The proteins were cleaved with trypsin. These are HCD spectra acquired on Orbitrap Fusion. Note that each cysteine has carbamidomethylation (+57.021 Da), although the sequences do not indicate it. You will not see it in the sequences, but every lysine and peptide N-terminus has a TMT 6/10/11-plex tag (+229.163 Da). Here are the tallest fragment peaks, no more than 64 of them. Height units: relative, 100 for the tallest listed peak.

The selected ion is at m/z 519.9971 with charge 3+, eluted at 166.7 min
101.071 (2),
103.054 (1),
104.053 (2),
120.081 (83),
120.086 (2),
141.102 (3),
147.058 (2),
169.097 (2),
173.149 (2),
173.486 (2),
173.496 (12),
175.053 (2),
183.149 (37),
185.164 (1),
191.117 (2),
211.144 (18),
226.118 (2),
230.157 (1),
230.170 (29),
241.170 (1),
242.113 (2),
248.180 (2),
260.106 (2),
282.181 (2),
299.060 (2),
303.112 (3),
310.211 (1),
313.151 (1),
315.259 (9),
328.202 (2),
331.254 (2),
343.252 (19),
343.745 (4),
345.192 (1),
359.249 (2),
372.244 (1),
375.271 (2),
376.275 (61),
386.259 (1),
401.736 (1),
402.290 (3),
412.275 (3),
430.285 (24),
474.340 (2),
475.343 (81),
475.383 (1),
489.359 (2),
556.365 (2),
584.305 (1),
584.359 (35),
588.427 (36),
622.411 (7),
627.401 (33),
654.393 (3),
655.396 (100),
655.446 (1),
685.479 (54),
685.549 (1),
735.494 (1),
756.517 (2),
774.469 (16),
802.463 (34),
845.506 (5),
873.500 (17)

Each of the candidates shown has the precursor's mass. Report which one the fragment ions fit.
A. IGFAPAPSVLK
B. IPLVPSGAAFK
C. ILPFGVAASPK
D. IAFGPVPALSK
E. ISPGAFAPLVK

ISPGAFAPLVK, choice E.

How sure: 99%
Explained peaks: {"imm. F": 120.08, "AP-CO internal": 141.10, "AP internal": 169.10, "PL-CO internal": 183.15, "PL internal": 211.14, "PGA internal": 226.12, "cleaved tag": 230.17, "SPG internal": 242.11, "APL internal": 282.18, "PLV internal": 310.21, "SPGA internal": 313.15, "a1": 315.26, "b1": 343.25, "y1-NH3": 359.25, "y1": 376.28, "a2": 402.29, "b2-H2O": 412.28, "b2": 430.29, "y2": 475.34, "a4": 556.37, "b4": 584.36, "y3": 588.43, "a5": 627.40, "b5": 655.40, "y4": 685.48, "y5": 756.52, "a6": 774.47, "b6": 802.46, "a7": 845.51, "b7": 873.50}